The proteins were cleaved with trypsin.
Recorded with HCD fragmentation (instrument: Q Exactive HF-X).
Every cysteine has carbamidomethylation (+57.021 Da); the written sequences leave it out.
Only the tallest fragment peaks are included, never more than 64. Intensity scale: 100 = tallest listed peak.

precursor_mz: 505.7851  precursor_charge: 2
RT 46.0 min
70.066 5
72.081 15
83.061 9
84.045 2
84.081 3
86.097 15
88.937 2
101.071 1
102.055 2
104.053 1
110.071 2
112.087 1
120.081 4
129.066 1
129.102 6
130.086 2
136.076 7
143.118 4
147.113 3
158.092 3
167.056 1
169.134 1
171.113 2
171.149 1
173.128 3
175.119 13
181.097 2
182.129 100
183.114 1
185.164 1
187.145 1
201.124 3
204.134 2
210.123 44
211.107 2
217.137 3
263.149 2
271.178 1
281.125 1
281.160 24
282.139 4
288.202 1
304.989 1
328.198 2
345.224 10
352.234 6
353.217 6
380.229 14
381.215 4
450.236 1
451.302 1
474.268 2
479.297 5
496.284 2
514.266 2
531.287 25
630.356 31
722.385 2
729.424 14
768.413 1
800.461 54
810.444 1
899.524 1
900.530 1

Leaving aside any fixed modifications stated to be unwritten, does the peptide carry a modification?
Yes, cyclisation to pyroglutamate on the N-terminus.

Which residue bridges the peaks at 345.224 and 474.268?
gap=129.044; residue=glutamate (E); residue mass=129.043

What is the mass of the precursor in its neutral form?
That works out to 1009.556 Da: (m/z − 1.00728) × 2.

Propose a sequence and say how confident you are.
[-17.0265]-QVAVVGEGLR
Estimated confidence: almost certain
Could also be: none

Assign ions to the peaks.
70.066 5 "unassigned"
72.081 15 "imm V"
83.061 9 "unassigned"
84.045 2 "a1+"
84.081 3 "unassigned"
86.097 15 "imm L/I"
88.937 2 "unassigned"
101.071 1 "imm Q"
102.055 2 "imm E"
104.053 1 "unassigned"
110.071 2 "unassigned"
112.087 1 "imm R-NH3"
120.081 4 "unassigned"
129.066 1 "unassigned"
129.102 6 "unassigned"
130.086 2 "unassigned"
136.076 7 "unassigned"
143.118 4 "int(VA-CO)"
147.113 3 "unassigned"
158.092 3 "y1-NH3+"
167.056 1 "unassigned"
169.134 1 "unassigned"
171.113 2 "int(VA)"
171.149 1 "unassigned"
173.128 3 "unassigned"
175.119 13 "y1+"
181.097 2 "unassigned"
182.129 100 "unassigned"
183.114 1 "a2+"
185.164 1 "unassigned"
187.145 1 "unassigned"
201.124 3 "unassigned"
204.134 2 "unassigned"
210.123 44 "unassigned"
211.107 2 "b2+"
217.137 3 "unassigned"
263.149 2 "unassigned"
271.178 1 "y2-NH3+"
281.125 1 "unassigned"
281.160 24 "unassigned"
282.139 4 "unassigned"
288.202 1 "y2+"
304.989 1 "unassigned"
328.198 2 "y3-NH3+"
345.224 10 "y3+"
352.234 6 "unassigned"
353.217 6 "a4+"
380.229 14 "unassigned"
381.215 4 "b4+"
450.236 1 "unassigned"
451.302 1 "unassigned"
474.268 2 "y4+"
479.297 5 "unassigned"
496.284 2 "unassigned"
514.266 2 "y5-NH3+"
531.287 25 "y5+"
630.356 31 "y6+"
722.385 2 "unassigned"
729.424 14 "y7+"
768.413 1 "unassigned"
800.461 54 "y8+"
810.444 1 "unassigned"
899.524 1 "y9+"
900.530 1 "y9+ isotope"

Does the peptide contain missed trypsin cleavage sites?
Zero missed sites.

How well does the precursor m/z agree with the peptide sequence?
The computed m/z is 505.7851; the error is therefore 0.0 ppm.

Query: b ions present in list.
b2 and b4.